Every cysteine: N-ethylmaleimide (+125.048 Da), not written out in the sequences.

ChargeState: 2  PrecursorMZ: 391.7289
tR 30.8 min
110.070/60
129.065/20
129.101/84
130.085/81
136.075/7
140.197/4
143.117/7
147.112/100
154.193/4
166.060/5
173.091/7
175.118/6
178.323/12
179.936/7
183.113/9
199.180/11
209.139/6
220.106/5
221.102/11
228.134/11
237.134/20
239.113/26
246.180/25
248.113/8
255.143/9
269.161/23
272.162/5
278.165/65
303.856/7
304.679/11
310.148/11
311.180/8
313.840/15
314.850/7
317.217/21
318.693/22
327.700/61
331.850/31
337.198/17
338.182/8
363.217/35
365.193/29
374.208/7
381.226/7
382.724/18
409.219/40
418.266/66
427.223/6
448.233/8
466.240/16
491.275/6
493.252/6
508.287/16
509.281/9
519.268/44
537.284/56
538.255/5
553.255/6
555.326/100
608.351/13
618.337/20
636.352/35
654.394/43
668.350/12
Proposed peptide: GAVHTAVK
Assignment confidence: 99%
Modified residues: none
Calculated monoisotopic mass: 781.4446 Da
Bond coverage: 7 of 7
Precursor neutral mass: 781.443 Da
Specificity: one end was not made by the enzyme
Residues whose order the peaks leave open: none
Fragment matches: 147.112 y1, 555.326 y5, 129.101 y1-18, 130.085 y1-17, 418.266 y4, 278.165 y5(2+), 327.700 y6(2+), 110.070 H immonium, 537.284 b6, 519.268 b6-18, 654.394 y6, 409.219 internal-AVHT, 636.352 b7, 363.217 y7(2+), 365.193 b4, 239.113 internal-HT, 246.180 y2, 269.161 y5-18(2+), 318.693 y6-18(2+), 317.217 y3, 237.134 internal-VH, 129.065 b2, 618.337 b7-18, 382.724 parent-18(2+), 337.198 a4, 466.240 b5, 608.351 a7, 228.134 b3, 310.148 internal-HTA, 221.102 internal-HT-18, 509.281 a6, 338.182 internal-VHT, 448.233 b5-18, 173.091 internal-TA, 209.139 internal-VH-28, 272.162 internal-TAV

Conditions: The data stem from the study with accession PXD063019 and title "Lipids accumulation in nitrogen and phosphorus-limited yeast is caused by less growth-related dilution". Species in the dataset: Yarrowia lipolytica and Rhodotorula toruloides. Conditions of this sample: strain: IFO0880; material: cells; method: label-free data-dependent acquisition, Orbitrap Fusion Lumos. Enzyme used for proteolysis: trypsin. Fragmentation was carried out by HCD.